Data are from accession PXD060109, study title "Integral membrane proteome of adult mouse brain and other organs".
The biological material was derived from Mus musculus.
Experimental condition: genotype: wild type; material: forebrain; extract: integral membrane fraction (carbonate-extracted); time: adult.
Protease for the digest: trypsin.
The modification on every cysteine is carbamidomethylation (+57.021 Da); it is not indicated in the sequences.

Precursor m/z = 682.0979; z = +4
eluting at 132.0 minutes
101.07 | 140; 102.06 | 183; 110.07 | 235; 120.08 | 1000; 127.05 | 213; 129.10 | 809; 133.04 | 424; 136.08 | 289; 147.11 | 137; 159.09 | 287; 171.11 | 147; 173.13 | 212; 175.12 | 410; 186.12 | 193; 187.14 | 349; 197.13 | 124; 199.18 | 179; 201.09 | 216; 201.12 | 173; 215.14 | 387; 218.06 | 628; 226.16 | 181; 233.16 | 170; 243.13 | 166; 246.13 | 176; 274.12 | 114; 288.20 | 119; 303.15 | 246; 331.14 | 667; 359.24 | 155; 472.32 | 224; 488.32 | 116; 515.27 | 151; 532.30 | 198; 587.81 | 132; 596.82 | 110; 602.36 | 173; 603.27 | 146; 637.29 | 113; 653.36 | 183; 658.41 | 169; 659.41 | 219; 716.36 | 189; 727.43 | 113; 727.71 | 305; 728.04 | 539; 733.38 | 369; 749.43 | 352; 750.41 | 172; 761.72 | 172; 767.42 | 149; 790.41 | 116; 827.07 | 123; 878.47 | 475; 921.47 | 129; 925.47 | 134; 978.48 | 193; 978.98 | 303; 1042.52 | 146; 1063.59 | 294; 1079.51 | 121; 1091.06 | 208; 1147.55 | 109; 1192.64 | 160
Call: CGILTPKDDFLCLEGKEFNSLIR, 99%
Modified residues: only the fixed ones
Elemental formula: C120H193N31O37S2
Precursor error: +0.4 ppm
Cleavages seen: 16 of 22
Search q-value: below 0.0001
Source protein: Plasma membrane calcium-transporting ATPase 4 (Atp2b4, Q6Q477)
Measured neutral mass: 2724.362 Da
Order not fixed by the main ion series: C1-G2, L4-T5, D8-F10, G15-K16, S20-L21
Peak annotations: y1 = 175.12, y2 = 288.20, y4 = 488.32, y5 = 602.36, y6 = 749.43, y7 = 878.47, y9 = 1063.59, y9++ = 532.30, y10 = 1192.64, y10++ = 596.82, y11++ = 653.36, y12++ = 733.38, y16++ = 978.48, y17++ = 1042.52, y18++ = 1091.06, y18+++ = 727.71, b2 = 218.06, b3 = 331.14, b10 = 1147.55, y10-H2O++ = 587.81, a1 = 133.04, a3 = 303.15, int GI = 171.11, int SL-CO = 173.13, int GK = 186.12, int LT-CO = 187.14, int LT-H2O = 197.13, int SL = 201.12, int LT = 215.14, int PK = 226.16, int LE = 243.13, int LC-CO = 246.13, int LC = 274.12, int PKDDFL = 716.36, imm(E) = 102.06, imm(F) = 120.08, y18+++ iso1 = 728.04, y16++ iso1 = 978.98